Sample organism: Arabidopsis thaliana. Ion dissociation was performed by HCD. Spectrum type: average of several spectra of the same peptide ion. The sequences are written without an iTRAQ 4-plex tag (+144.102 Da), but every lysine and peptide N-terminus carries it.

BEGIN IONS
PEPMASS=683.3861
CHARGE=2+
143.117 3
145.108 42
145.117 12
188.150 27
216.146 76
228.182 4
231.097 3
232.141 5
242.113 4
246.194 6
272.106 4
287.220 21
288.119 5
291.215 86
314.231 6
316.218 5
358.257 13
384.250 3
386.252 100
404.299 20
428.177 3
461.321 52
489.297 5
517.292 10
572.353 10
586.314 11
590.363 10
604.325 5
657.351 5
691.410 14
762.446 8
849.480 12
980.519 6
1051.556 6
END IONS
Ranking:
#1 AVAMSATEGLK [99%]
PTMs: only the fixed ones
Molecular formula: C53[13C]6H104N14[15N]2O18S
Explained intensity: 91%
Bond coverage: 10 of 10
From protein: ATP synthase subunit beta, chloroplastic (atpB, P19366)
Location: 76-86
Order taken from the database: none
Peak identities:
b3	386.252
y1	291.215
b1	216.146
y3	461.321
tag ion	145.108
a1	188.150
a2	287.220
y2	404.299
y5	691.410
a3	358.257
y7	849.480
b5-H2O	586.314
y4	590.363
b4	517.292
y4-H2O	572.353
y6	762.446
y8	980.519
y9	1051.556
int. TEG	288.119
b5	604.325
b6-H2O	657.351
a4	489.297
int. TE	231.097